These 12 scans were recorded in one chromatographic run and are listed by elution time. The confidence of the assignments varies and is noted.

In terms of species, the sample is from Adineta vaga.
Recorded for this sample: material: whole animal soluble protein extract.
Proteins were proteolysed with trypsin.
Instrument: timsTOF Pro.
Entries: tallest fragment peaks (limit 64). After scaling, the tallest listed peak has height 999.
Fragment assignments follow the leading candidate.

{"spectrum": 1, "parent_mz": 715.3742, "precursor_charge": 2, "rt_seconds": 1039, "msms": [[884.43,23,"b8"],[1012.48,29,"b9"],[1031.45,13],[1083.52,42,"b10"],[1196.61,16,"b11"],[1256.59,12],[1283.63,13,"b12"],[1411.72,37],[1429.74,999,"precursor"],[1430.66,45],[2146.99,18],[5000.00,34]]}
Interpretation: NRLENEGAQALSK
How sure: strong
Calculated monoisotopic mass: 1428.7321 Da

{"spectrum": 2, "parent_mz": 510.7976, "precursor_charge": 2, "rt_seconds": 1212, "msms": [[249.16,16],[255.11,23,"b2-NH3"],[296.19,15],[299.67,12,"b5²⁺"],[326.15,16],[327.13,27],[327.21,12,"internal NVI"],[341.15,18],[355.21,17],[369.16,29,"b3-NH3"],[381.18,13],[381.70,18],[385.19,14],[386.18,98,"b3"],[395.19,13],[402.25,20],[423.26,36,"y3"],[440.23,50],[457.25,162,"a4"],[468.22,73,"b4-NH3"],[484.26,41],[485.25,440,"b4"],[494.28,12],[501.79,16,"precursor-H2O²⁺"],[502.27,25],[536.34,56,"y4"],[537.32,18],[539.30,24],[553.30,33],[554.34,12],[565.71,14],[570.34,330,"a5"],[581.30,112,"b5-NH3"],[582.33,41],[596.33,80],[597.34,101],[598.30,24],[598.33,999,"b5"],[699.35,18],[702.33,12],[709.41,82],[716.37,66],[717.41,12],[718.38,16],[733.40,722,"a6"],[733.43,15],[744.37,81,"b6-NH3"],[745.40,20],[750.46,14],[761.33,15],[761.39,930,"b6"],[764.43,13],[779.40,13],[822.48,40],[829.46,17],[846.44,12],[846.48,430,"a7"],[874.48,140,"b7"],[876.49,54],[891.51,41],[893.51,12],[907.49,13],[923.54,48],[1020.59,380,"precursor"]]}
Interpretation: RDNVIYLK
How sure: very strong
Calculated monoisotopic mass: 1019.5764 Da

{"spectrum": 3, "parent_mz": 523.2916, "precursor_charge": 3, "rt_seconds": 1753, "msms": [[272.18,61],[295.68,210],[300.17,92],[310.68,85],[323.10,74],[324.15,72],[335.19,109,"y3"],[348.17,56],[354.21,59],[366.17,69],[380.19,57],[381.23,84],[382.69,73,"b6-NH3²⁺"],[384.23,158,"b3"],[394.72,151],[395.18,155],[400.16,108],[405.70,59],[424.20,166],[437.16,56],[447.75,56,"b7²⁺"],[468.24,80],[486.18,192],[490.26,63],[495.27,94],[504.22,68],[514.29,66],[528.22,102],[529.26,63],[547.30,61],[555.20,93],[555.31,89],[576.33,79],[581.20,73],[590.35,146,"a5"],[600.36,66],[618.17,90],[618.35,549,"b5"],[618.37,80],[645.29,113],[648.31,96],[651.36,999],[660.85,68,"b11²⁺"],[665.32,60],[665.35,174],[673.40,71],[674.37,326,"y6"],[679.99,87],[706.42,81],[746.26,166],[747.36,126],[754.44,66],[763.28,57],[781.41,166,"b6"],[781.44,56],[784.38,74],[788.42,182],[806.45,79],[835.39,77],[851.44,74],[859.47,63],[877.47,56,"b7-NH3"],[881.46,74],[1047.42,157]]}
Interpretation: LRNPHYLPEISTK
How sure: very strong
Calculated monoisotopic mass: 1566.8518 Da

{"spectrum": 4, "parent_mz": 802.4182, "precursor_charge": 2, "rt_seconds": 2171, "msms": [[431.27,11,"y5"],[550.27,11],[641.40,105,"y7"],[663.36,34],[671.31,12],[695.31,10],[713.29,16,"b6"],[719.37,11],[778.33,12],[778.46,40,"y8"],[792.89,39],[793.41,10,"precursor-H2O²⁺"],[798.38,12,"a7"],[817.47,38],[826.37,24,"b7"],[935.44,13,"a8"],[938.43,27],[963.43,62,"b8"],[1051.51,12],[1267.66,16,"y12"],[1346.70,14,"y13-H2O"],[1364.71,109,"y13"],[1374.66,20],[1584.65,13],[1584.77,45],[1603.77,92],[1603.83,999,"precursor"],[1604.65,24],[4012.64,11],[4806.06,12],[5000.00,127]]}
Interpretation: (-17.03)-QKPSC(+57.02)EIHPLGIGGK
How sure: strong
Calculated monoisotopic mass: 1602.8188 Da

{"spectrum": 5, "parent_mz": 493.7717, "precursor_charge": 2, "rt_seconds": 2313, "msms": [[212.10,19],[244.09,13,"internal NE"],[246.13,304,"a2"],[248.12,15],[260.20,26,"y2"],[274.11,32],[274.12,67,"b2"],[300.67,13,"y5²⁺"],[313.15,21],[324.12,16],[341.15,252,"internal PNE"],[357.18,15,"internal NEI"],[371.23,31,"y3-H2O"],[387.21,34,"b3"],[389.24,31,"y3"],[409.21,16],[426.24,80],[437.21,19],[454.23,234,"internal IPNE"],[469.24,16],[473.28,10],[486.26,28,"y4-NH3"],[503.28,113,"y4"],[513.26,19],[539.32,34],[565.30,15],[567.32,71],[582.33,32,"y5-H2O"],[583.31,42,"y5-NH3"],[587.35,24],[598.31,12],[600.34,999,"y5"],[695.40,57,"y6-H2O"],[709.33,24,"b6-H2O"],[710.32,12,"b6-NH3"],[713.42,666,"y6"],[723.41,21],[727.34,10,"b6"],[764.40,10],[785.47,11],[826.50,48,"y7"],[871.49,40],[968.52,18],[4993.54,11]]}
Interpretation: C(+57.02)IIPNEIK
How sure: moderate
Runners-up: C(+57.02)IIPNELK [very weak]
The sequence fits with Ile and with Leu.

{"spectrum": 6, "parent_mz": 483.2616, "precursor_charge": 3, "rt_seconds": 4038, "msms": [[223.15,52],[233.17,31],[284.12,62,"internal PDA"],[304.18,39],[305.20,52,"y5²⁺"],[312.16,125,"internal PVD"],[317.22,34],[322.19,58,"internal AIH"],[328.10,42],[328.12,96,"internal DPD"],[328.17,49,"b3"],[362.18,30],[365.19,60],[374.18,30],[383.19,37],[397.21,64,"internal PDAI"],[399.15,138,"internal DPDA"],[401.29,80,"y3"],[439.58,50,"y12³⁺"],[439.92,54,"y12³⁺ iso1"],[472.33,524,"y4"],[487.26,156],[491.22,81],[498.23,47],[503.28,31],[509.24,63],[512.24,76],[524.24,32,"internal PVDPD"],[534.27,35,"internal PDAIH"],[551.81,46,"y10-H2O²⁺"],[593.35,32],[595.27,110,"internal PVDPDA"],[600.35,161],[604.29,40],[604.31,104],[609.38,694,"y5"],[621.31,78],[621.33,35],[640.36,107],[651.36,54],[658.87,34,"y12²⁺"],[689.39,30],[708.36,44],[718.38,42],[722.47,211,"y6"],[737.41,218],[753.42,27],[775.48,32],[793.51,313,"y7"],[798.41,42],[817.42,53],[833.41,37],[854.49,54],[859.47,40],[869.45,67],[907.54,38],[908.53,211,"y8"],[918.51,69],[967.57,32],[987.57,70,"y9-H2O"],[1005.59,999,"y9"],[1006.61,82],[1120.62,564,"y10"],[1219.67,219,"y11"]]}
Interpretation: MPVDPDAIHALLR
How sure: very strong
Calculated monoisotopic mass: 1446.7653 Da

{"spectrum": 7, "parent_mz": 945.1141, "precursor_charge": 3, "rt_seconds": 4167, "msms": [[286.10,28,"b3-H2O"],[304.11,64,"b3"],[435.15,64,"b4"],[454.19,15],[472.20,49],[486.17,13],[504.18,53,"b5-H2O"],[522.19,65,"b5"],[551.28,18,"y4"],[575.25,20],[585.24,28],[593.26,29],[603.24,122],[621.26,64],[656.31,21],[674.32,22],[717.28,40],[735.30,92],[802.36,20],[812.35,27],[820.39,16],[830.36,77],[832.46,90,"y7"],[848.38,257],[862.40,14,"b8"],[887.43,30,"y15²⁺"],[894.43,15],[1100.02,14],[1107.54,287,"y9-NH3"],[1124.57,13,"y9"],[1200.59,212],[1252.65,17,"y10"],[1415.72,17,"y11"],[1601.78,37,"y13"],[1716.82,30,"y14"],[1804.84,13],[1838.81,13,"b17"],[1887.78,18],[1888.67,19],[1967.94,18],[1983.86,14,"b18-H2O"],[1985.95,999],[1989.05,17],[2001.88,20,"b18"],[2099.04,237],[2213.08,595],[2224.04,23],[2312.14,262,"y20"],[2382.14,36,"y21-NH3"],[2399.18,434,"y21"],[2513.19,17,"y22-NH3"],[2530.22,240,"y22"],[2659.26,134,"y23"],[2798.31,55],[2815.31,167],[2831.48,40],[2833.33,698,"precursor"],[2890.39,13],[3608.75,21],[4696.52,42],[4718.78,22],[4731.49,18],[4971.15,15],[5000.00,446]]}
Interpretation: SSEMSINIPTGDGEYKEYPIAEQFK
How sure: very strong
Calculated monoisotopic mass: 2832.3164 Da
Protein match: Adenylyl cyclase-associated protein (EDS130_LOCUS8914, A0A813YFL7)
Location: 453-477

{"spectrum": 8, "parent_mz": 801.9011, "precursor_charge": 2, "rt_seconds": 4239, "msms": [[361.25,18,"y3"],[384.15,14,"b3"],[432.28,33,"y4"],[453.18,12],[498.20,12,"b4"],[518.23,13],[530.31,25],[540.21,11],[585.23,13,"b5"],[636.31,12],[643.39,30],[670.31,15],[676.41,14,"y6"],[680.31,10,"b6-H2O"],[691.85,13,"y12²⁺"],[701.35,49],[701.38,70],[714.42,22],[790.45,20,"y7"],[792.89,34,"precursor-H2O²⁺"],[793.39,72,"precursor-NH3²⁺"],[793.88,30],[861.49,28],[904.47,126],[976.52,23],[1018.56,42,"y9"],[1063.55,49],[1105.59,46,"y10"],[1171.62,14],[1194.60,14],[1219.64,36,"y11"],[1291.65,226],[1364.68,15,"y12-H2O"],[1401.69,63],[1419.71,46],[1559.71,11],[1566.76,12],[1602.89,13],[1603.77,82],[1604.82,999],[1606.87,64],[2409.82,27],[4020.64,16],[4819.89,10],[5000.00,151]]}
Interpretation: YGYNSIDNMIATIK
How sure: strong
Calculated monoisotopic mass: 1601.7759 Da
Likely also present: ALQPMSDFALQLNR [z=2] - y4 530.31, y5 643.39, y6 714.42, y7 861.49, y8 976.52, y9 1063.55, y11 1291.65, y12 1419.71

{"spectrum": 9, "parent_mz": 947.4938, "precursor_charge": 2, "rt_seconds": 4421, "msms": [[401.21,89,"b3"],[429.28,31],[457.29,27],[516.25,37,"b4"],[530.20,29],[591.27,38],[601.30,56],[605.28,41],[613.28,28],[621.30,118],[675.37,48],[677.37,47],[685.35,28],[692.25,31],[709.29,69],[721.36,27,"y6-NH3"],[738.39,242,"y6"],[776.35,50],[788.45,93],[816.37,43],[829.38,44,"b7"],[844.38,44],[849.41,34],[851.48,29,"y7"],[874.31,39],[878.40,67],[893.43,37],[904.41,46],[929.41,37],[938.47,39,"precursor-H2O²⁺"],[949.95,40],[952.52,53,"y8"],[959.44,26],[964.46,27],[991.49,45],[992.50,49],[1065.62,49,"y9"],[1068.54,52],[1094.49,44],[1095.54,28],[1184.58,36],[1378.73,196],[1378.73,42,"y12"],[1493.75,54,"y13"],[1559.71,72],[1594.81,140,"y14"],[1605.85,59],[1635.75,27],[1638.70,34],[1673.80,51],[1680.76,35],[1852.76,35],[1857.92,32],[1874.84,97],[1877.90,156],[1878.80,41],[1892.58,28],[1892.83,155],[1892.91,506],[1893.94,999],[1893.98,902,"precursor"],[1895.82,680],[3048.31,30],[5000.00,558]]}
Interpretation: WITDPDTLTLPHITDR
How sure: strong
Calculated monoisotopic mass: 1892.9632 Da

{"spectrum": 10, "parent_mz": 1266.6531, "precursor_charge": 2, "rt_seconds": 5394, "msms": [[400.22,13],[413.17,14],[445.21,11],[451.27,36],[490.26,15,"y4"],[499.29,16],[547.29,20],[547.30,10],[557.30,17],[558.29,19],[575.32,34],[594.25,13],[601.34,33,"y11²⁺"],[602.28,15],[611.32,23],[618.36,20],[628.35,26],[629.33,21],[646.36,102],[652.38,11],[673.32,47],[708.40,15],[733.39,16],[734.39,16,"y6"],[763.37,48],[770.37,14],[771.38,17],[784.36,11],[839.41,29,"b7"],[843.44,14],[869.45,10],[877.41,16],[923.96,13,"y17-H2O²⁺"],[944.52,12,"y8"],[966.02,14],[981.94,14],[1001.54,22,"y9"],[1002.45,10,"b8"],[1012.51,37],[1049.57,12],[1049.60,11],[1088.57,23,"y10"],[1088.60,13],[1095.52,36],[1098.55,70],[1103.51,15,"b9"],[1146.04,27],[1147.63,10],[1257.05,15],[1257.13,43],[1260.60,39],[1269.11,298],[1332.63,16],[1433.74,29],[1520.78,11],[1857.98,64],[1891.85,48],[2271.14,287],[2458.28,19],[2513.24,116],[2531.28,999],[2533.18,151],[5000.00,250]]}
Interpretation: LIYDYGNYTLDISGPLMINTQK
How sure: strong
Calculated monoisotopic mass: 2531.2618 Da

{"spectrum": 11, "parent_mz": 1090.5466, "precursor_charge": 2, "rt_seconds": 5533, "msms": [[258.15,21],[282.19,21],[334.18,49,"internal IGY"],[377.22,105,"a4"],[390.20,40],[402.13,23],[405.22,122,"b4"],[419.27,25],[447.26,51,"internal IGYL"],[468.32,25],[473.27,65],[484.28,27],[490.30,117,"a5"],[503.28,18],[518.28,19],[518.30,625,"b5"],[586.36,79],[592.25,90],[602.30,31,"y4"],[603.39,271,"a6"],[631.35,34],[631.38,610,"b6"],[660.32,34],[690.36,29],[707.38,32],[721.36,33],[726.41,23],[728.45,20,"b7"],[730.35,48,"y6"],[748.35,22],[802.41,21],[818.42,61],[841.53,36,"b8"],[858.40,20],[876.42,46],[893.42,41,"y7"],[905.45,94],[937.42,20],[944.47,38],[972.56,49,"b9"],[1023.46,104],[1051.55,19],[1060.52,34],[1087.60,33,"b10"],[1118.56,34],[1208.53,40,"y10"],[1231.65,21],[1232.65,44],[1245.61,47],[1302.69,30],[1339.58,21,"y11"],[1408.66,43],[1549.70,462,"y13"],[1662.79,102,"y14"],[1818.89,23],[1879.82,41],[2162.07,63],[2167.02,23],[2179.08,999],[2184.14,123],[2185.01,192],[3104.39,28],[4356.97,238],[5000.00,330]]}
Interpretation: AIGYLIPLMDAEYAGYYTR
How sure: very strong
Calculated monoisotopic mass: 2179.0660 Da

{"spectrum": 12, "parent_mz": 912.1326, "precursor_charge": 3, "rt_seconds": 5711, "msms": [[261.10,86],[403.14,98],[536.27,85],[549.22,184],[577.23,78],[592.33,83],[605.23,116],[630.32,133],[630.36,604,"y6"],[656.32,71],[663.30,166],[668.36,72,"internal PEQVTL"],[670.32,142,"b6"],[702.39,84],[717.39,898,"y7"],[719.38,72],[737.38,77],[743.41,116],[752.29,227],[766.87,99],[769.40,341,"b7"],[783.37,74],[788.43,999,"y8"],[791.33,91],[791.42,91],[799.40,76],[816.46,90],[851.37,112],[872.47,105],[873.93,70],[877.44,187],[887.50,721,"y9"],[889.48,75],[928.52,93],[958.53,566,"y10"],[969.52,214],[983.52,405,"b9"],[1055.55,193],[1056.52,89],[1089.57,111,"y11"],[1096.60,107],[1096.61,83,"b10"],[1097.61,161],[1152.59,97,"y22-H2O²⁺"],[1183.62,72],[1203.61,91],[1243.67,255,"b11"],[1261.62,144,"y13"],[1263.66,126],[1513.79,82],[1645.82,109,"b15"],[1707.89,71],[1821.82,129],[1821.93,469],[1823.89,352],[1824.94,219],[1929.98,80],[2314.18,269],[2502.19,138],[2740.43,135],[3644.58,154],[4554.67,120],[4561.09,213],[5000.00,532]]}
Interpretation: IAMPEQVTLLFETGDMAVASPATVSR
How sure: strong
Calculated monoisotopic mass: 2733.3717 Da